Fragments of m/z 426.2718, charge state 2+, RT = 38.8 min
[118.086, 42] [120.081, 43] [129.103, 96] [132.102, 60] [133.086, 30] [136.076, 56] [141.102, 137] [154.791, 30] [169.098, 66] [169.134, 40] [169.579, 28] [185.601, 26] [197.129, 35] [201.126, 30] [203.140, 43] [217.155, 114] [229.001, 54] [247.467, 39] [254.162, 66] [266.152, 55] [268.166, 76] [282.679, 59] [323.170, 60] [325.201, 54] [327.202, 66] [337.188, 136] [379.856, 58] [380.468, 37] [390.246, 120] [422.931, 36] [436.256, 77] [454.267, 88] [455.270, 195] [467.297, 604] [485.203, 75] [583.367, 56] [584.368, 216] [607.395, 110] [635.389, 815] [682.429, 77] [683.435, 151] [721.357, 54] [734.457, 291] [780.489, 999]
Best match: APPGKIAVV
Assignment confidence: secure, 98%
Other candidates: none
Formula: C40H70N10O10
Precursor mass error: +1.7 ppm
Explained intensity: 42%
Bond coverage: 6 of 8
Source protein: Prenylcysteine oxidase 1-like (PCYOX1L, Q8NBM8)
Stretches of unproven order: A1-P2, K5-I6
Fragment assignments: 118.09 (y1), 141.10 (a2), 169.10 (b2), 217.16 (y2), 266.15 (b3), 282.68 (b6^2+), 323.17 (b4), 467.30 (PGKIA internal), 607.40 (a7), 635.39 (b7), 734.46 (b8)

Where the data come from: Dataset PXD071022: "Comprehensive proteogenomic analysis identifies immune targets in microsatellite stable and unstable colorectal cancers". The sample is from Homo sapiens. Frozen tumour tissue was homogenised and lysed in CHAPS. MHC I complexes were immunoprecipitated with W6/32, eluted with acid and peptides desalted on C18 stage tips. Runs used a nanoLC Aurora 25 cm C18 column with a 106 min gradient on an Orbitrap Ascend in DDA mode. A protease was not used on the sample before the peptides were measured. Spectra from Orbitrap Ascend.